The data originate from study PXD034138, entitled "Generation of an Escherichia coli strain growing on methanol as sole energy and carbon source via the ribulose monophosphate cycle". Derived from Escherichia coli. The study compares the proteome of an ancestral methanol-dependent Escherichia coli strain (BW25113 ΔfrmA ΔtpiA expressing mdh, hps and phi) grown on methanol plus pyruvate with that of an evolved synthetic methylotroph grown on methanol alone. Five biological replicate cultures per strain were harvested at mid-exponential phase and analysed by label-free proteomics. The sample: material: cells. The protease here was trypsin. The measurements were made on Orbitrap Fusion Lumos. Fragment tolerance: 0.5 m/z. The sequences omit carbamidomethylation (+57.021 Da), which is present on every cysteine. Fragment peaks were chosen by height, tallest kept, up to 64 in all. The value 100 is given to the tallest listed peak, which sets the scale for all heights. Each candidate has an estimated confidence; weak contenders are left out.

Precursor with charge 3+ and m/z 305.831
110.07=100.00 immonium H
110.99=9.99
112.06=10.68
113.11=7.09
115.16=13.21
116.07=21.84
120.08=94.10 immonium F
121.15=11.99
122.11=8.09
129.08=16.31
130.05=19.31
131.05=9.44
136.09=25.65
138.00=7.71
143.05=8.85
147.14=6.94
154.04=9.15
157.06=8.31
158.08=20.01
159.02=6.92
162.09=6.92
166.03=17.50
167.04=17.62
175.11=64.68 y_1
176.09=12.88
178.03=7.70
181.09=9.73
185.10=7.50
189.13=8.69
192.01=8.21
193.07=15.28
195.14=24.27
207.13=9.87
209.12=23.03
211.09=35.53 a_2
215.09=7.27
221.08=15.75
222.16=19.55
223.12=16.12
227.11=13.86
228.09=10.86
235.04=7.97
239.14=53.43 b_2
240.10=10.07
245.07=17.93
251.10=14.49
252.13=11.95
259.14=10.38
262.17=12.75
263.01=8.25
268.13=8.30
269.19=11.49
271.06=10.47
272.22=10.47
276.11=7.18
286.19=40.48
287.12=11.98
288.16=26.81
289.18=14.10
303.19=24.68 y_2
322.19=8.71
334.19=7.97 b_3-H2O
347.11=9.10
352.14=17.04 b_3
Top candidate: THLNFQR (medium)
Measured neutral mass: 914.471 Da